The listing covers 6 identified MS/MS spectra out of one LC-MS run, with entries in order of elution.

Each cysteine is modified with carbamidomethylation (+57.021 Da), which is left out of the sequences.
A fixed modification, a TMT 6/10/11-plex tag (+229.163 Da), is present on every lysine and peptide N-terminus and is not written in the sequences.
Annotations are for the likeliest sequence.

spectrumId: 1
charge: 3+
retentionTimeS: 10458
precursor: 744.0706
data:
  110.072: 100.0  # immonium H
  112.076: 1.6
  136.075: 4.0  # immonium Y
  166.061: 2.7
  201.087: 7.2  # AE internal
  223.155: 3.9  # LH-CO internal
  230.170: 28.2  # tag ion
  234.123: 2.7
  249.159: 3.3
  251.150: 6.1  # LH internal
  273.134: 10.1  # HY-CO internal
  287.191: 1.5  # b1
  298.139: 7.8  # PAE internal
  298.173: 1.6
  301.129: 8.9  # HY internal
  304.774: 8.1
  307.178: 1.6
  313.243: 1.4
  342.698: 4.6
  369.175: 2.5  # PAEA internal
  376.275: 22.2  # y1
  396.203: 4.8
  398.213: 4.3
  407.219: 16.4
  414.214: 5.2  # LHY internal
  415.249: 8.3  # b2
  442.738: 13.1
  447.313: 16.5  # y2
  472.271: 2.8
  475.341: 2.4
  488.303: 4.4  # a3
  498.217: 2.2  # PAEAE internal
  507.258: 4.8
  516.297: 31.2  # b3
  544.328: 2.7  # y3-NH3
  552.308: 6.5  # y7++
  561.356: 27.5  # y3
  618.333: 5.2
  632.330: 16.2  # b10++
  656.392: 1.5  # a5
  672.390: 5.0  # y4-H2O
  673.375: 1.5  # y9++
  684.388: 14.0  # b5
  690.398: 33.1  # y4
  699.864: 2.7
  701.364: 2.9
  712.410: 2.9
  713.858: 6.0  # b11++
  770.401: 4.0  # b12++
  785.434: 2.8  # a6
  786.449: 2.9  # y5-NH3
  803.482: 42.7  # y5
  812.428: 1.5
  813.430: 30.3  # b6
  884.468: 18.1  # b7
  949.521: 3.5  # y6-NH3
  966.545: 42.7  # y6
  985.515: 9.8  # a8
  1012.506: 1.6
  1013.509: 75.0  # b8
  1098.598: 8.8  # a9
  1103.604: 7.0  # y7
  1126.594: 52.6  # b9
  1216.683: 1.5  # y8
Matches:
- GQTPAEAELHYLENAK with an M+1 precursor	confident
Order taken from the database: P4-A5

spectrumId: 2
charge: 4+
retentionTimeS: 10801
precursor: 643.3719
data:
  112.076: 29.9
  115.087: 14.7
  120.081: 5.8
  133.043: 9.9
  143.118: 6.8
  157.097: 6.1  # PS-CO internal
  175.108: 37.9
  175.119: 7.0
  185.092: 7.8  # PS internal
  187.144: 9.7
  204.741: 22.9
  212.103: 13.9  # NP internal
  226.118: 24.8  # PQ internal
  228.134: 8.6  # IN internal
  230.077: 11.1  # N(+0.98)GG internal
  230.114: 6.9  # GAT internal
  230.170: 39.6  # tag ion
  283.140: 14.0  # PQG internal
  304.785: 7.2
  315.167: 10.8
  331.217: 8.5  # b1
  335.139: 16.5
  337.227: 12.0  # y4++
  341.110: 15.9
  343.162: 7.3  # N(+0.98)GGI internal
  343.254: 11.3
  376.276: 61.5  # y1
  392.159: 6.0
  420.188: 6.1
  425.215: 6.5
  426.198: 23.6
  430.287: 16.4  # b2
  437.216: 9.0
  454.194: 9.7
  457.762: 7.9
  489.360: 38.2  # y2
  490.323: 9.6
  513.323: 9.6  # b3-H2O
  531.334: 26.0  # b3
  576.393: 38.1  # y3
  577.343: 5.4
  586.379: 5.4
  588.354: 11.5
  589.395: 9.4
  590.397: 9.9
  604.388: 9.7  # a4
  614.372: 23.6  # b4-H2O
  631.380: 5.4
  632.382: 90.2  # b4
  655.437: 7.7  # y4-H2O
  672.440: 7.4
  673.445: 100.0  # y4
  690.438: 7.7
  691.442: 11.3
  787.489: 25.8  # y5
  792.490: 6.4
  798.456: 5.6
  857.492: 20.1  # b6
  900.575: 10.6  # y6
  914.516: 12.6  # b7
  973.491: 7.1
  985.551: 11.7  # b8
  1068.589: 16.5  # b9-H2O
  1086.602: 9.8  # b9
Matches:
- TVTTPQGATIQN(+0.98)GGIINPSLK with an M+1 precursor	probable
Order taken from the database: P5-Q6, I10-I15

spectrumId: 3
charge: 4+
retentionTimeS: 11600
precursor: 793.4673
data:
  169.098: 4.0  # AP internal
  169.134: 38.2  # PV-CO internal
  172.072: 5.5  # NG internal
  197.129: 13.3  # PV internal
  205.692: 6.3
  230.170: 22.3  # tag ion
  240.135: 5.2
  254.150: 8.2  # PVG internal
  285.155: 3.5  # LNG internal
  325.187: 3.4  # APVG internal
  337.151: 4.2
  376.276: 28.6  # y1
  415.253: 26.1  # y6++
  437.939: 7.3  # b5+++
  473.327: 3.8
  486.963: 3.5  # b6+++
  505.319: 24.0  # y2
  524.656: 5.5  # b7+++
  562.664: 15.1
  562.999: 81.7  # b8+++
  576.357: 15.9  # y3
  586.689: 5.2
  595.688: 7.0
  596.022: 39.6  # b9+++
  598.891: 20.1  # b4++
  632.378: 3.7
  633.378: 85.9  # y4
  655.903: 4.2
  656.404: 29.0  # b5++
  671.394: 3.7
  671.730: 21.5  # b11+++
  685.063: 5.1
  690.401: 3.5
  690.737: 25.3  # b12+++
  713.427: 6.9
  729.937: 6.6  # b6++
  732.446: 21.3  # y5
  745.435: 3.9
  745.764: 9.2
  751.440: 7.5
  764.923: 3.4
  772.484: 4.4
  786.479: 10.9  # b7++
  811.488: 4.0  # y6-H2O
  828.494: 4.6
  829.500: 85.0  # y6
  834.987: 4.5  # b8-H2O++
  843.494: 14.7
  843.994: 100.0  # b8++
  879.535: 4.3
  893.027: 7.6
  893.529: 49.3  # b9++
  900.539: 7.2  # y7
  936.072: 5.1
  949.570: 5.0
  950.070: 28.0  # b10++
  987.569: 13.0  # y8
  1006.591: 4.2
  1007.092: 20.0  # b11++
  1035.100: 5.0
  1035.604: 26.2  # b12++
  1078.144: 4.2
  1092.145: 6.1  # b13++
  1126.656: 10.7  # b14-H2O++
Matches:
- KKHDDFLDVLNGLSAPVGAEK with an M+1 precursor	confident
Order taken from the database: K1-D4

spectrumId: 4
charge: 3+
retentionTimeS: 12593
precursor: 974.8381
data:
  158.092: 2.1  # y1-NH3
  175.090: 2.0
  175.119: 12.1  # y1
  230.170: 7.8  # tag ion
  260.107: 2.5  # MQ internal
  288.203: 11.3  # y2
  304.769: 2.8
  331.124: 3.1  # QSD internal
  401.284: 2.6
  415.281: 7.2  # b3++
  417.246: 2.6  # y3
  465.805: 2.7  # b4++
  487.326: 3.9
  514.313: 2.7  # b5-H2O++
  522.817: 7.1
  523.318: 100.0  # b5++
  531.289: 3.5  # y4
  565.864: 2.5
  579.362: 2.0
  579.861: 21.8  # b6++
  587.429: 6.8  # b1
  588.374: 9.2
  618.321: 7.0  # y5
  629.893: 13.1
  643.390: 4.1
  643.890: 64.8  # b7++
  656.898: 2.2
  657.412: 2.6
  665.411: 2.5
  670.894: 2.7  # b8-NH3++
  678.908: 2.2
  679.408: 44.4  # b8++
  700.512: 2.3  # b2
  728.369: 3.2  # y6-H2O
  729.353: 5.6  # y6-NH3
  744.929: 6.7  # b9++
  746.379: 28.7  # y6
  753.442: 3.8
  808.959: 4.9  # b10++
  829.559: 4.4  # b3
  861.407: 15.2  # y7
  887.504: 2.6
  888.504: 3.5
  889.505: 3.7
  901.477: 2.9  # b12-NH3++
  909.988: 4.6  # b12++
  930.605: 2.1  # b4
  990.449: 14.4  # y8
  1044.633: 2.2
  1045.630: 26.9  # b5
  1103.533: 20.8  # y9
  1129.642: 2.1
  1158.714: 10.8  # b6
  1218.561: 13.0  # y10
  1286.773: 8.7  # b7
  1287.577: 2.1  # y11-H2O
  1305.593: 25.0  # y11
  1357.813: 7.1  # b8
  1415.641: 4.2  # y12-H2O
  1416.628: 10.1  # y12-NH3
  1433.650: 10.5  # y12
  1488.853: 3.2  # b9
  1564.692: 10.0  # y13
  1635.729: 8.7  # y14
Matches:
- KLETDIQAMQSDLEDQSNELR with an M+1 precursor	confident
Order taken from the database: none

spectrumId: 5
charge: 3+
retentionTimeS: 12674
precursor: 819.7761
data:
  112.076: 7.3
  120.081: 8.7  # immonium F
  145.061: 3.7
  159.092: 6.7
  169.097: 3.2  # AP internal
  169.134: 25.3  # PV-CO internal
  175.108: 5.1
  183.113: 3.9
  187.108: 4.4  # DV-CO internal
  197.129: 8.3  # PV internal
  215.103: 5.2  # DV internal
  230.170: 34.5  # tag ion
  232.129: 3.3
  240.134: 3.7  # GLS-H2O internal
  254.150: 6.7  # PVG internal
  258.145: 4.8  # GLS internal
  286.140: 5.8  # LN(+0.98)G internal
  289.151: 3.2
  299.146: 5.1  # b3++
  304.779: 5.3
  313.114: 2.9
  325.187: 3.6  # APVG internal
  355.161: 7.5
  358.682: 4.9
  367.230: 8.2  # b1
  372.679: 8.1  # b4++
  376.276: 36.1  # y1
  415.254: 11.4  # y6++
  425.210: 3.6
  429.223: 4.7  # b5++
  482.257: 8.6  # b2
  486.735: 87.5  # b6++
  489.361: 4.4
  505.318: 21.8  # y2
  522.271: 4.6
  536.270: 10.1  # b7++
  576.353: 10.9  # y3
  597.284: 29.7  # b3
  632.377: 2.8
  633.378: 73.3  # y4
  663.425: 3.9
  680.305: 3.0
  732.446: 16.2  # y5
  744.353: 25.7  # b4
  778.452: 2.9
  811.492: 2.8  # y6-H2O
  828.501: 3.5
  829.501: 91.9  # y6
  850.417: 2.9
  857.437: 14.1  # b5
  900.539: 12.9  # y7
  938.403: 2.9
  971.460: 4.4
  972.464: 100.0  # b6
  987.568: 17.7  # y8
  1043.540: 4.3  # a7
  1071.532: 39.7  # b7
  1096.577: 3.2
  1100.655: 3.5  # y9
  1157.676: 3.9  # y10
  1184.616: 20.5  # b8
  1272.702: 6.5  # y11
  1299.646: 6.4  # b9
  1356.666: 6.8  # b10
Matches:
- HDDFLDVLN(+0.98)GLSAPVGAEK with an M+1 precursor	probable
Order taken from the database: none

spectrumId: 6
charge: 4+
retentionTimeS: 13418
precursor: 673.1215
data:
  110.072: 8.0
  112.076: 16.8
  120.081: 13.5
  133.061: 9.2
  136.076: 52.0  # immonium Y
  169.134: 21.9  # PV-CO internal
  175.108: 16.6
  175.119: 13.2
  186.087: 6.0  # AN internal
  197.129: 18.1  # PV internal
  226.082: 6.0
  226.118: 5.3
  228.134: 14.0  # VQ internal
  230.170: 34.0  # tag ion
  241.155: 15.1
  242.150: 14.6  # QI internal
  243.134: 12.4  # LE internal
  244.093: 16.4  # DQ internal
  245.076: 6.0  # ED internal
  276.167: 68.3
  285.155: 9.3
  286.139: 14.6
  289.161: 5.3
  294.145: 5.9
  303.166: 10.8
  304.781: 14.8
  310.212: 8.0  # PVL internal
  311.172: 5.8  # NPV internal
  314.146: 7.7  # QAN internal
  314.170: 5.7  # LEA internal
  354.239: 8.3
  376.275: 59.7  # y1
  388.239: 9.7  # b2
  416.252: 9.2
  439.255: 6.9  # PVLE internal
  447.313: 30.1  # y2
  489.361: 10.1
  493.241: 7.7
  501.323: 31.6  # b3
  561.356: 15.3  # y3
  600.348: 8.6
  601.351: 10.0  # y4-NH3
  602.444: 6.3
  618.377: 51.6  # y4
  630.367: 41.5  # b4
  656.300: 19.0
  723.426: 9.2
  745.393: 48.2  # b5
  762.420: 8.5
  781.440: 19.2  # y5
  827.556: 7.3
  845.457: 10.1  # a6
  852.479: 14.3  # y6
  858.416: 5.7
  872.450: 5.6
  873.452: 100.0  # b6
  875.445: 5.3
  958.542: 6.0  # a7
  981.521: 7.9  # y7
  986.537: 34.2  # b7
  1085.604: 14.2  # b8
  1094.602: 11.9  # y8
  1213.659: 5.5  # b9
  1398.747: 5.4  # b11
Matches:
- GTLEDQIVQANPVLEAYGNAK with an M+1 precursor	confident
Order taken from the database: G1-T2, A10-N11, P12-V13

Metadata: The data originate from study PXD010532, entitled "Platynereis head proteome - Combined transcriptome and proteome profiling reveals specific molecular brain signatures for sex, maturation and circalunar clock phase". Sample source (organism): Platynereis dumerilii. Pools of 6 heads; protein recovered from RNA-column flow-through, acetone precipitation, FASP trypsin digestion, TMT sixplex labelling, multiplexed; nano-RSLC C18 4 h gradient on Q Exactive Orbitrap, data-dependent acquisition. The sample: material: head; time: immature; mixed in run: new moon and free-running full moon, immature heads. The peptides result from digestion with trypsin. How were the spectra acquired? On Q Exactive, using HCD.